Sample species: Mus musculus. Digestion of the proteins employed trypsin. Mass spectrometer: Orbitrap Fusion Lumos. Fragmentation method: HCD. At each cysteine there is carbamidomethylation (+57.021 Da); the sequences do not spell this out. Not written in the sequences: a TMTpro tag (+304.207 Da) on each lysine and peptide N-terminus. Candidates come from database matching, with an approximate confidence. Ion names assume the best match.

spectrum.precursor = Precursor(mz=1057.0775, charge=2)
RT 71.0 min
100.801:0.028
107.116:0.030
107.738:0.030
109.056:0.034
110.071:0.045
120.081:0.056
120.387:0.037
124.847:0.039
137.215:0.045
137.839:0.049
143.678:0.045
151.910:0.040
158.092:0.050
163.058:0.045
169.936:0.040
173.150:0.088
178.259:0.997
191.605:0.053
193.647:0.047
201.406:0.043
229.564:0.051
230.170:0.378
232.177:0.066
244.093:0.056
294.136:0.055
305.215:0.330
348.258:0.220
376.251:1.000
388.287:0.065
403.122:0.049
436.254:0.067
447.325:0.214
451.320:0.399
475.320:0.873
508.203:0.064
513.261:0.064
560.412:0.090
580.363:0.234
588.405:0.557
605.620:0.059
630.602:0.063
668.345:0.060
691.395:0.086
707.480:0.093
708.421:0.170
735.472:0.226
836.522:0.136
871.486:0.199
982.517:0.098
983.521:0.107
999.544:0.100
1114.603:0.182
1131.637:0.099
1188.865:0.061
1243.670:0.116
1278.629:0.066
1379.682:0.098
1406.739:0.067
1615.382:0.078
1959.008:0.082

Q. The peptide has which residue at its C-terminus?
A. Lysine, K.

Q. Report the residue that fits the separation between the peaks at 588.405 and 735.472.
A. The gap equals 147.067 and corresponds to phenylalanine (F), which has a residue mass of 147.068.

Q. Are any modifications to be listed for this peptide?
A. No, there is none to report.

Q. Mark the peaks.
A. 451.320: y1; 580.363: y2; 708.421: y3; 871.486: y4; 999.544: y5; 376.251: b1; 475.320: b2; 588.405: b3; 735.472: b4; 836.522: b5; 1114.603: b7; 691.395: y3-NH3; 982.517: y5-NH3; 348.258: a1; 447.325: a2; 560.412: a3; 707.480: a4; 244.093: internal-DQ; 508.203: internal-TYDQ; 120.081: Imm-F; 305.215: cleaved tag; 983.521: y5-NH3 13C

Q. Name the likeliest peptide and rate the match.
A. AVLFTYDQYQEK
Posterior probability: 0.99

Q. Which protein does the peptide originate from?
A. Adiponectin (Adipoq, Q60994), residues 184 to 195 (shared; other genes: 1).

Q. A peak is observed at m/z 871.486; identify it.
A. The peak at m/z 871.486 is the ion y4, which here means the last 4 residues (YQEK), charge 1+.

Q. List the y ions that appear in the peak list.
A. y1, y2, y3, y4 and y5.

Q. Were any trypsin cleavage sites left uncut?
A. No, none.